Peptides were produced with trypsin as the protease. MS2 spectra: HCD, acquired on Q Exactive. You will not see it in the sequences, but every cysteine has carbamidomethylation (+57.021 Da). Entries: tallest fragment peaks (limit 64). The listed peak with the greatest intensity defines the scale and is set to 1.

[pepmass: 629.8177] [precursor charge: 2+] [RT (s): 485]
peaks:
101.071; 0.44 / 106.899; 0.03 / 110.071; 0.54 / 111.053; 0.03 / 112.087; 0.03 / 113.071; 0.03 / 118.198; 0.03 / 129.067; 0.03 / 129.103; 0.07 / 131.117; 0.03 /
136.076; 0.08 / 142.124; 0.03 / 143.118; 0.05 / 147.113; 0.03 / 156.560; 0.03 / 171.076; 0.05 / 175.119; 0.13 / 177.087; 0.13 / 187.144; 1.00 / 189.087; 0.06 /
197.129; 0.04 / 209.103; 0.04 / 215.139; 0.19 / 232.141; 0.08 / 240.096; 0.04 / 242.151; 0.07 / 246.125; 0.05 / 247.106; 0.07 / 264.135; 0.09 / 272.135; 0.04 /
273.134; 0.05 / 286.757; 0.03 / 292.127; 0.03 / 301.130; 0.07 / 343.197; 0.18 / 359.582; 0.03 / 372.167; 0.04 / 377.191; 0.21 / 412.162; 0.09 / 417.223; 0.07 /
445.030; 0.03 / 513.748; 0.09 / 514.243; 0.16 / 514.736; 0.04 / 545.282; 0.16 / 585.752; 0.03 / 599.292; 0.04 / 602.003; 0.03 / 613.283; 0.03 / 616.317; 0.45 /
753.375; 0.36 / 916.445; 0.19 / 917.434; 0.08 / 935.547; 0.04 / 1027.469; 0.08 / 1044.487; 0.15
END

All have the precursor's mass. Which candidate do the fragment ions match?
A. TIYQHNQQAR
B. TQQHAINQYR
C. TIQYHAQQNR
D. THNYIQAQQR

C fits best. A count of matched b and y ions gives 6 for A, 1 for B, 10 for C and 1 for D.

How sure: very strong
Annotated peaks:
101.071  Q immonium
110.071  H immonium
112.087  R-NH3 immonium
136.076  Y immonium
175.119  y1
187.144  a2
197.129  b2-H2O
209.103  int HA
215.139  b2
242.151  int IQ
264.135  int QY-CO
272.135  y2-NH3
273.134  int YH-CO
292.127  int QY
301.130  int YH
343.197  b3
372.167  int YHA
377.191  y6++
417.223  y3
514.243  y8-NH3++
545.282  y4
599.292  y5-NH3
616.317  y5
753.375  y6
916.445  y7
1027.469  y8-NH3
1044.487  y8